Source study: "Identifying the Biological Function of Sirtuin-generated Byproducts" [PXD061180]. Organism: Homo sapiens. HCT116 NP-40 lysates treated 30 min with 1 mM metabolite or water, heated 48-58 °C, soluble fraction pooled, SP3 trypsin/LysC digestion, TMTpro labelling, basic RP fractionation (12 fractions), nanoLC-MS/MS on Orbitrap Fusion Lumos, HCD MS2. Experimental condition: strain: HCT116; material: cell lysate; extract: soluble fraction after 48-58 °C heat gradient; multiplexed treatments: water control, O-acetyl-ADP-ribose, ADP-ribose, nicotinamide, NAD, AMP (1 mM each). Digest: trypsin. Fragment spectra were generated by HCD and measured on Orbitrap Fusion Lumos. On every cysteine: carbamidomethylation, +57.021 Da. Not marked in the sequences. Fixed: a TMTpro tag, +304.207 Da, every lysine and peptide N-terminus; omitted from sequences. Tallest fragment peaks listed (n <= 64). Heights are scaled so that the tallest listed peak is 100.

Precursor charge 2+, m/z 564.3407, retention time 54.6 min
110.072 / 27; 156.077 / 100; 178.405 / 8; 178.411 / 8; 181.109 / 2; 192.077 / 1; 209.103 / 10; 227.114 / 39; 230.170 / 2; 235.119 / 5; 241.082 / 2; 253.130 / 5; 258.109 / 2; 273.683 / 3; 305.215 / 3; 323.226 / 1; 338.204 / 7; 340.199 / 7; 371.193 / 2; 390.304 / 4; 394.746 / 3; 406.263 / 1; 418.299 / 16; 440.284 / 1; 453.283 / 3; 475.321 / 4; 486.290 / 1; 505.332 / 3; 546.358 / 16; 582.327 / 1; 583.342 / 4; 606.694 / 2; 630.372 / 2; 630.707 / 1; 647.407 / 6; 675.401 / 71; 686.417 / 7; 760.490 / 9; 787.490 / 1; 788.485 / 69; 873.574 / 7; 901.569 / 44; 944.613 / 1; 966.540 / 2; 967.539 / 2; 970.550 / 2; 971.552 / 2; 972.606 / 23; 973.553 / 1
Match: LQELLAH (0.50); or IQEIIAH (0.50)
Neutral mass: 1126.667 Da
Fragment assignments, assuming the first:
ion	m/z
y1	156.077
y2	227.114
y3	340.199
y4	453.283
y5	582.327
b1	418.299
b2	546.358
b3	675.401
b4	788.485
b5	901.569
b6	972.606
y2-H2O	209.103
a1	390.304
a3	647.407
a4	760.490
a5	873.574
a6	944.613
int QE	258.109
int QEL	371.193
imm. H	110.072
tag ion	305.215